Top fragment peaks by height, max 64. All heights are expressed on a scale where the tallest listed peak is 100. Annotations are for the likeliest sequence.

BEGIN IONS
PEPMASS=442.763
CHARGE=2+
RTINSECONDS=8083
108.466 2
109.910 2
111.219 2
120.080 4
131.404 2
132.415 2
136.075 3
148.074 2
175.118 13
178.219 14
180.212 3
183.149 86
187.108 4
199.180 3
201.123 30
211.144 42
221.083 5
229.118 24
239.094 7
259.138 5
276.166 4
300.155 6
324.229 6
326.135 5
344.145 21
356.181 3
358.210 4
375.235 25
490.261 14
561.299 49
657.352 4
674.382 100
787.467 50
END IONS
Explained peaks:
175.118  y1+
276.166  y2+
375.235  y3+
490.261  y4+
561.299  y5+
674.382  y6+
787.467  y7+
211.144  b2+
324.229  b3+
259.138  y2-NH3+
358.210  y3-NH3+
657.352  y6-NH3+
183.149  a2+
201.123  internal-VT
300.155  internal-LAD
ID: PLLADVTR - secure
Bond coverage: 7 of 7 | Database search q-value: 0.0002 | Source protein: Peroxiredoxin-2 (PRDX2, P32119) | Neutral mass: 883.511 Da

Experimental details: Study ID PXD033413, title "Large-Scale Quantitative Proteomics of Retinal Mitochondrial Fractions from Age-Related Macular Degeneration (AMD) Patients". The sample was sourced from Homo sapiens. Sample conditions: material: retinal pigment epithelium, organelle-enriched fraction; clinical group: early AMD (Minnesota Grading System stage 2). The proteins were cleaved with trypsin. Acquisition instrument: Orbitrap Fusion Lumos.